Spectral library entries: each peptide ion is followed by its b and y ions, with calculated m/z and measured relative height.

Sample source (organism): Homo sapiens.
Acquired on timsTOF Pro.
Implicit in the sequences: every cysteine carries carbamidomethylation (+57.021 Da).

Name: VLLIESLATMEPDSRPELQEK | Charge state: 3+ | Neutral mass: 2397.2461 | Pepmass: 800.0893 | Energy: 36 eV
  [568.370, 100] b5
  [980.470, 92] y17²⁺
  [1093.554, 75] y19²⁺
  [839.524, 61] b8
  [493.767, 58] y8²⁺
  [599.807, 54] y10²⁺
  [326.244, 53] b3
  [664.328, 52] y11²⁺
  [439.328, 50] b4
  [780.372, 47] y13²⁺
  [915.949, 46] y16²⁺
  [768.487, 44] b7
  [815.891, 43] y14²⁺
  [729.848, 42] y12²⁺
  [872.433, 41] y15²⁺
  [655.403, 39] b6
  [1198.606, 34] y10
  [1037.012, 34] y18²⁺
  [517.298, 27] y4
  [1327.649, 25] y11
  [404.214, 19] y3
  [743.393, 19] y6
  [986.527, 18] y8
END

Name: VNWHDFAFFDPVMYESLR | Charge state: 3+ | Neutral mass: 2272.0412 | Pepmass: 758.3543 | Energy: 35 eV
  [497.755, 100] y8²⁺
  [537.257, 82] b4
  [667.341, 75] y5
  [582.767, 70] b9²⁺
  [509.233, 65] b8²⁺
  [798.381, 56] y6
  [688.807, 56] b11²⁺
  [640.280, 55] b10²⁺
  [375.235, 53] y3
  [555.268, 51] y9²⁺
  [652.284, 49] b5
  [1279.553, 45] b10
  [799.352, 35] b6
  [870.389, 30] b7
  [994.503, 30] y8
  [1475.674, 30] b12
  [1017.458, 28] b8
  [1109.530, 28] y9
  [897.450, 24] y7
  [400.198, 18] b3
  [1164.526, 5] b9
  [504.278, 5] y4
END

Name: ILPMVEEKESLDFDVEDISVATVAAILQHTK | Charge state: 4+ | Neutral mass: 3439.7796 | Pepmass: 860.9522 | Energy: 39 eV
  [541.322, 100] y10²⁺
  [739.446, 97] y6
  [810.483, 84] y7
  [554.337, 77] b5
  [848.467, 77] y16²⁺
  [669.891, 75] y13²⁺
  [783.946, 69] y15²⁺
  [980.589, 69] y9
  [626.375, 62] y12²⁺
  [441.264, 61] y8²⁺
  [1180.583, 59] b21²⁺
  [626.362, 54] y5
  [881.520, 51] y8
  [1029.049, 45] y19²⁺
  [1086.563, 44] y20²⁺
  [955.515, 40] y18²⁺
  [1081.636, 38] y10
  [995.472, 33] b17²⁺
  [1152.674, 25] y11
END

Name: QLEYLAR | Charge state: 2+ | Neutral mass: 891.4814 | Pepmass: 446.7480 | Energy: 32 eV
  [718.377, 100] b6
  [764.430, 76] y6
  [359.240, 66] y3
  [522.303, 61] y4
  [651.346, 51] y5
END

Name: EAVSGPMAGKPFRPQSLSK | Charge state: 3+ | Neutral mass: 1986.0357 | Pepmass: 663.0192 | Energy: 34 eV
  [659.372, 100] y6
  [622.859, 95] y11²⁺
  [444.209, 69] b5
  [893.985, 68] y17²⁺
  [772.424, 67] y14²⁺
  [1059.595, 53] y9
  [723.898, 53] y13²⁺
  [929.504, 49] y18²⁺
  [800.935, 42] y15²⁺
  [877.456, 18] b17²⁺
  [1687.895, 16] y16
  [658.378, 16] y12²⁺
  [844.451, 15] y16²⁺
  [1172.577, 7] b12
  [1315.748, 7] y12
END

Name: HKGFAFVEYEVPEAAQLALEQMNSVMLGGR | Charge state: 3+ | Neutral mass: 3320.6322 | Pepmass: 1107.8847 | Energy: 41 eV
  [1008.006, 100] y19²⁺
  [654.325, 95] b11²⁺
  [289.162, 79] y3
  [959.480, 78] y18²⁺
  [1302.134, 74] b23²⁺
  [759.892, 68] y14²⁺
  [902.439, 62] b16²⁺
  [632.355, 61] y6
  [838.409, 61] b15²⁺
  [1051.041, 61] b19²⁺
  [719.387, 53] y7
  [402.246, 52] y4
  [533.286, 52] y5
  [1092.529, 47] y10
  [994.499, 43] b18²⁺
  [1518.777, 43] y14
  [958.981, 40] b17²⁺
  [1334.656, 39] y12
  [833.430, 35] y8
  [787.425, 34] b7
  [964.470, 30] y9
  [1208.573, 14] b10
  [1221.571, 6] y11
END